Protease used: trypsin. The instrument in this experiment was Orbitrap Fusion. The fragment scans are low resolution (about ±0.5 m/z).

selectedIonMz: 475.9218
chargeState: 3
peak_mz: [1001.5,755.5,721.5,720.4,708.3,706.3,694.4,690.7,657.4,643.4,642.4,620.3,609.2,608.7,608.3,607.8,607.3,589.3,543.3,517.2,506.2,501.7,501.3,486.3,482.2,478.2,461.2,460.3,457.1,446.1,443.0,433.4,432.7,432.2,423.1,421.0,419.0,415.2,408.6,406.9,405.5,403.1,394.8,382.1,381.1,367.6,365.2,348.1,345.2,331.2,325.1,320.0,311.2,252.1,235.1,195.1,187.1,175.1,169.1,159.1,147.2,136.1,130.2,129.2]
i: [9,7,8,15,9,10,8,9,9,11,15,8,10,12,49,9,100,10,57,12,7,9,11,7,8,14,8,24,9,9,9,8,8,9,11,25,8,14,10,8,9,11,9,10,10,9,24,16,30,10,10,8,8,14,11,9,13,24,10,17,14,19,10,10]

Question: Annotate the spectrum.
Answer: 175.1 = y1, 345.2 = y3, 460.3 = y4, 706.3 = y6, 252.1 = b2, 365.2 = b3, 478.2 = b4, 720.4 = b6, 235.1 = b2-NH3, 348.1 = b3-NH3, 607.3 = y5 or b5, 721.5 = b6 13C

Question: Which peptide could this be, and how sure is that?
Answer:
1. NHLIEIVM[+15.9949]DLGR [almost certain, 99%]

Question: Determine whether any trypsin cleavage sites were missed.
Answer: Count: 0.

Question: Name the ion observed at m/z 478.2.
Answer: mz=478.2; ion=b4; description=the first 4 residues (NHLI), charge 1+

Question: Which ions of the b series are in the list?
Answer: b2, b3, b4 and b6.

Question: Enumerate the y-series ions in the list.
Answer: y1, y3, y4 and y6.